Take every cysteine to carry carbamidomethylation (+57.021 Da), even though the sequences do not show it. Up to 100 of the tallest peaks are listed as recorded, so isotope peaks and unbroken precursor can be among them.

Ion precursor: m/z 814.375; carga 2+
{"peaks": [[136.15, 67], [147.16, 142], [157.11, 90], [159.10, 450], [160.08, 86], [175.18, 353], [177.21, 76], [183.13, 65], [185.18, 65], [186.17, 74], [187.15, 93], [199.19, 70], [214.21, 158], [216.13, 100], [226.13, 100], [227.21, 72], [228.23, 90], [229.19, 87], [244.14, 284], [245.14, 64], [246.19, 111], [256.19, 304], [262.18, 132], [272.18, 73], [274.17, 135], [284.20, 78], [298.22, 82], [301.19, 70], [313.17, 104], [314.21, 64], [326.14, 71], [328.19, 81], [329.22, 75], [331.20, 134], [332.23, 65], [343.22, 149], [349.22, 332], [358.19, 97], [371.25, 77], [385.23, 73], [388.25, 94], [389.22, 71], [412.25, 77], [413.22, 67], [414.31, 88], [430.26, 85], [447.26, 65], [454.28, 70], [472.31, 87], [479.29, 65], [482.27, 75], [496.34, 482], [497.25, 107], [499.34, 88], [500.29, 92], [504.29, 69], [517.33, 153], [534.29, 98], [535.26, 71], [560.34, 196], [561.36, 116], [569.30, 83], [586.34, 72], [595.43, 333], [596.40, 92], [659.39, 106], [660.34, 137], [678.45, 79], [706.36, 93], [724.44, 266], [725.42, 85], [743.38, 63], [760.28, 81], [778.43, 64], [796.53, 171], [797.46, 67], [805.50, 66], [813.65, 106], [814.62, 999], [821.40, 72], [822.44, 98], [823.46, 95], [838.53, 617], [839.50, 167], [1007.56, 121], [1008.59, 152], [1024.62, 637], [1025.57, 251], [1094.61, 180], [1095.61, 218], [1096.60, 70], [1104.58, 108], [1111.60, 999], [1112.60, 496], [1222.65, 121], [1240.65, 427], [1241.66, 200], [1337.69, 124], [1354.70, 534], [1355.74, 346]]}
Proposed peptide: SSVNESWNEVFSSR
Estimated confidence: 0.99
Modifications: none; Theoretical neutral mass: 1626.7274 Da; Explained intensity: 59%; Cleavages seen: 10 of 13; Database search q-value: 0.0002; From protein: oxoglutarate dehydrogenase (succinyl-transferring) (Tb11.01.1740, Q383T1); Observed mass: 1626.735 Da
Labelled peaks: 147.16 [a2+], 157.11 [b2-H2O+], 159.10 [imm. W], 175.18 [y1+ or b2+], 246.19 [a3+], 256.19 [b3-H2O+], 262.18 [y2+], 274.17 [b3+], 349.22 [y3+], 371.25 [b4-NH3+], 388.25 [b4+], 479.29 [y4-NH3+], 496.34 [y4+], 497.25 [y4+ M+1], 499.34 [b5-H2O+], 500.29 [b5-NH3+], 517.33 [b5+], 586.34 [b6-H2O+], 595.43 [y5+], 596.40 [y5+ M+1], 724.44 [y6+], 725.42 [y6+ M+1], 805.50 [precursor-H2O++], 821.40 [y7-NH3+], 838.53 [y7+], 839.50 [y7+ M+1], 1007.56 [y8-NH3+], 1024.62 [y8+], 1025.57 [y8+ M+1], 1094.61 [y9-NH3+], 1104.58 [a10+], 1111.60 [y9+], 1112.60 [y9+ M+1], 1222.65 [y10-H2O+], 1240.65 [y10+], 1241.66 [y10+ M+1], 1337.69 [y11-NH3+], 1354.70 [y11+], 1355.74 [y11+ M+1]

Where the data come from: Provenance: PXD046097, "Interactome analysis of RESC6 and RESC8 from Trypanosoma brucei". The sample was prepared from Trypanosoma brucei. The study asks how the organizer protein RESC14 shapes protein interactions within the RNA editing substrate binding complex in Trypanosoma brucei mitochondria. RESC6 and RESC8 were TurboID-tagged in a RESC14 RNAi background, biotinylated mitochondrial proteins were pulled down with streptavidin, and the parental 29-13 cells served as the negative control. The sample: strain: procyclic form 29-13; material: mitochondrial extract; extract: streptavidin pulldown of biotinylated proteins; genotype: RESC8-TurboID, RESC14 RNAi. The peptides result from digestion with trypsin. Which instrument and fragmentation? Orbitrap Fusion Lumos and HCD. Low-resolution MS/MS; allow 0.5 m/z on fragment masses.